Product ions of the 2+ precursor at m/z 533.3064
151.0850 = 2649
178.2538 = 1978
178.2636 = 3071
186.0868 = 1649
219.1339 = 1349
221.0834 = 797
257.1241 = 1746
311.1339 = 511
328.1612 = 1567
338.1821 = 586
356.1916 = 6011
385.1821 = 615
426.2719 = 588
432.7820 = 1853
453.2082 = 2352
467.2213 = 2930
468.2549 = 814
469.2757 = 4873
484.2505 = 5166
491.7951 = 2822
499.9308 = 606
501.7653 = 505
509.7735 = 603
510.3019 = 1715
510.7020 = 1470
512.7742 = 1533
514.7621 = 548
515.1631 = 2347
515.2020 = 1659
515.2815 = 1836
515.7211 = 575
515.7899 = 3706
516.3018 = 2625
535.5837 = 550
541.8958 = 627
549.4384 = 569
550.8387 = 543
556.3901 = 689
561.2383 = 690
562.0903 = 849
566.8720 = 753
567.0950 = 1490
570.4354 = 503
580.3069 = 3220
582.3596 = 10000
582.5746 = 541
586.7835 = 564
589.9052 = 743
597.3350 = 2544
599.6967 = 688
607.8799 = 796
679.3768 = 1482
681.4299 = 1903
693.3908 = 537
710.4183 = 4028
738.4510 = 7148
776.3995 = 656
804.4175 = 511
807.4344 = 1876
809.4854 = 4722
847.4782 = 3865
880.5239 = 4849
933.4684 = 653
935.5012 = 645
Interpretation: GQAAGVLIHSI
Confidence: 0.99
Precursor mass error: +0.4 ppm; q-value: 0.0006; Taxon: Homo sapiens; Precursor neutral mass: 1064.598 Da; Residues the ladder does not order: G1-Q2, S10-I11
What each peak is: y5 = 582.3596, y7 = 738.4510, y3 = 356.1916, b6 = 484.2505, y4 = 469.2757, y9 = 880.5239, y8 = 809.4854, b8 = 710.4183, b9 = 847.4782, b7-NH3 = 580.3069, b6-NH3 = 467.2213, b7 = 597.3350, y6 = 681.4299, b3 = 257.1241, b2 = 186.0868, b4 = 328.1612, y2 = 219.1339, b5 = 385.1821, y3-H2O = 338.1821, b8-NH3 = 693.3908, b4-NH3 = 311.1339

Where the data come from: The sample was obtained from Homo sapiens. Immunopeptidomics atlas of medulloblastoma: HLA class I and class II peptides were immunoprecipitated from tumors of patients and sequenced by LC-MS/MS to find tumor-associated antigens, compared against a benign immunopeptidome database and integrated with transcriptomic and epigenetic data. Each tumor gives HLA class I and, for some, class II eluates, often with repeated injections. Tissue lysed in CHAPS buffer; HLA-I (W6/32) and HLA-II (Tü39/L243) immunoaffinity purification, TFA elution, ultrafiltration; some ZipTip C18 desalted, others direct injection; label-free DDA on Orbitrap Fusion Lumos. Conditions of this sample: material: brain tumor tissue; clinical group: medulloblastoma; extract: HLA class I immunoprecipitation (W6/32). Protease digestion: not performed. Which instrument and fragmentation? Orbitrap Fusion Lumos and CID.